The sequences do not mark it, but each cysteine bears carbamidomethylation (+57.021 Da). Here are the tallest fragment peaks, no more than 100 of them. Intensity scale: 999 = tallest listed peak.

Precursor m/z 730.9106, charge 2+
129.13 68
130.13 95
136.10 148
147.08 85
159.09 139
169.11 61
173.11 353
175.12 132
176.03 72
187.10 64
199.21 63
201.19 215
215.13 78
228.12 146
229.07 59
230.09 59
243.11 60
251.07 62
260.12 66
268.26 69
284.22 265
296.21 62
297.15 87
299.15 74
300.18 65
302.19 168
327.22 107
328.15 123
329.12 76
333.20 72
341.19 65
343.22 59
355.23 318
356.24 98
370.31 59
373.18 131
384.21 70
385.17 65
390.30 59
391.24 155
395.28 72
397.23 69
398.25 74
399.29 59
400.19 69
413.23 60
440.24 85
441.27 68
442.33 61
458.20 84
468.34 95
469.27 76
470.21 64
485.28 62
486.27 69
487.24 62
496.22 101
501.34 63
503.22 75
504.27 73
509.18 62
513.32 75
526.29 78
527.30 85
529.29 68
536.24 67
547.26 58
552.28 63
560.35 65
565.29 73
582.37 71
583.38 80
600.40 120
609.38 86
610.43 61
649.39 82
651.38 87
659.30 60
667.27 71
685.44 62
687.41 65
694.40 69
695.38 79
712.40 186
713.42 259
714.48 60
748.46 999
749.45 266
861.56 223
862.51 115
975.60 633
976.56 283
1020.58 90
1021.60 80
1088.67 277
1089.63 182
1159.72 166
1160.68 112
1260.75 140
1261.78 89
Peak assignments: 175.12 (y1), 391.24 (y3), 651.38 (y5), 748.46 (y6), 861.56 (y7), 975.60 (y8), 1088.67 (y9), 1159.72 (y10), 1260.75 (y11), 687.41 (y12++), 201.19 (b2), 302.19 (b3), 373.18 (b4), 600.40 (b6), 713.42 (b7), 284.22 (b3-H2O), 355.23 (b4-H2O), 468.34 (b5-H2O), 582.37 (b6-H2O), 583.38 (b6-NH3), 695.38 (b7-H2O), 173.11 (a2), 685.44 (a7), 356.24 (b4-H2O isotope), 714.48 (b7 isotope), 749.45 (y6 isotope), 862.51 (y7 isotope), 976.56 (y8 isotope), 1089.63 (y9 isotope), 1160.68 (y10 isotope), 1261.78 (y11 isotope)
Proposed sequence: SLTALNLPFISER (high, 99%)
PTMs: none
Calculated mass: 1459.8035 Da
Error: +2.2 ppm
Matched intensity: 54%
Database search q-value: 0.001
Protein: Acetyl-CoA carboxylase, putative (Tb08.10K10.720, Q57YR7)
Taxon: Trypanosoma brucei
Measured neutral mass: 1459.807 Da
Peptide ends: one end was not made by the enzyme
Residues whose order the peaks leave open: F9-I10, S11-E12

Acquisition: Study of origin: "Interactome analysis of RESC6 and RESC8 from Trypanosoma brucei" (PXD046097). Sample origin: Trypanosoma brucei. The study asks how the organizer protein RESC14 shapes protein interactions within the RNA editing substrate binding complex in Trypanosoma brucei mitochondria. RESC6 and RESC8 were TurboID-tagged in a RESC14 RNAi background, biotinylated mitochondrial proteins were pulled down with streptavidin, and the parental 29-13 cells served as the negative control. Digested with trypsin. The peptide ions were fragmented by HCD; the mass spectrometer was Orbitrap Fusion Lumos. Fragments were measured at unit resolution, so match them within 0.5 m/z.